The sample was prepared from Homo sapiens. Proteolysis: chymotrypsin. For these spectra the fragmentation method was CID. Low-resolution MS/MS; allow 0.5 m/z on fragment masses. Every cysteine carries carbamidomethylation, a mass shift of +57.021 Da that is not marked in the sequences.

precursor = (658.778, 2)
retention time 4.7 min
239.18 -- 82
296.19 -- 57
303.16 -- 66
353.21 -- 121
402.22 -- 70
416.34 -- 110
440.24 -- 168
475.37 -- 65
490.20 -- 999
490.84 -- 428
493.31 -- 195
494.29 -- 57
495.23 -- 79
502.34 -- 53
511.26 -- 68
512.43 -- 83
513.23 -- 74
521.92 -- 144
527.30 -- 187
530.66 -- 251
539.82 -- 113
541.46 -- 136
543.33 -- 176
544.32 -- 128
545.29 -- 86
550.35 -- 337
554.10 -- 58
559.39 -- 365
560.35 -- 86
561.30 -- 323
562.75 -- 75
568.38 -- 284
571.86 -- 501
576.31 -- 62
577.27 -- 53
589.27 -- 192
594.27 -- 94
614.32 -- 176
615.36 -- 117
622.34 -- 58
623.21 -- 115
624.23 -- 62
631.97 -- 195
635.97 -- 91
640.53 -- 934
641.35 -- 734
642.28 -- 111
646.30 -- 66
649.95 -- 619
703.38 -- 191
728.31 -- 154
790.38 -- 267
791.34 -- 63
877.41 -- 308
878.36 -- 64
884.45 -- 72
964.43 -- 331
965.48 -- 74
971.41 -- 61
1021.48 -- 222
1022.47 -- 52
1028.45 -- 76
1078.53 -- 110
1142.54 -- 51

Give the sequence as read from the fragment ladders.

The 2+ precursor at m/z 658.778 corresponds to a neutral mass of 1315.541 Da.

Start at 19.018 (water plus a proton) and follow the y series from the C-terminus:
y2 239.18: +220.16 = a gap that fits G + Y (order open)
y3 296.19: +57.01 = G
y4 353.21: +57.02 = G
y5 440.24: +87.03 = S
y6 527.30: +87.06 = S
y7 614.32: +87.02 = S
y? 728.31: +113.99 = a mass that would fit N, or G + G
y? 884.45: +156.14 = R
y? 971.41: +86.96 = S
y? 1028.45: +57.04 = G
y? 1142.54: +114.09 = a mass that would fit N, or G + G
From the last y ion up to MH+: 174.01 = a mass that would fit S + S

b series from the N-terminal end, starting value H+ (1.007):
b? 589.27: +588.26 = a gap, left open
b? 646.30: +57.03 = G
b? 703.38: +57.08 = G
b? 790.38: +87.00 = S
b? 877.41: +87.03 = S
b? 964.43: +87.02 = S
b? 1021.48: +57.05 = G
b? 1078.53: +57.05 = G
The gap from the last b ion to the whole peptide (MH+, less water) is 220.01, which corresponds to a gap that fits G + Y (order open)

These singly charged ions give only part of the sequence: (174.01 Da)(114.09 Da)GSRGGSSSGG(220.16 Da).

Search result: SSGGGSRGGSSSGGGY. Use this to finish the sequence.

- SS: calculated 174.064, observed 174.01
- GG: calculated 114.043, observed 114.09
- GY: calculated 220.085, observed 220.16
Its calculated mass is 1315.539 Da, and the precursor gives 1315.541.

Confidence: 0.99
Peak annotations:
mz,ion
239.18,y2 +GY
296.19,y3 +G
353.21,y4 +G
440.24,y5 +S
527.30,y6 +S
614.32,y7 +S
728.31,y9 +GG
884.45,y10 +R
971.41,y11 +S
1028.45,y12 +G
543.33,y13(2+) +G
1142.54,y14 +G
571.86,y14(2+)
589.27,b7
646.30,b8 +G
703.38,b9 +G
790.38,b10 +S
877.41,b11 +S
964.43,b12 +S
1021.48,b13 +G
511.26,b13(2+)
1078.53,b14 +G
539.82,b14(2+)
568.38,b15(2+) +G
562.75,y14-H2O(2+)
561.30,a7
649.95,precursor-H2O(2+)
791.34,b10 M+1
878.36,b11 M+1
965.48,b12 M+1
1022.47,b13 M+1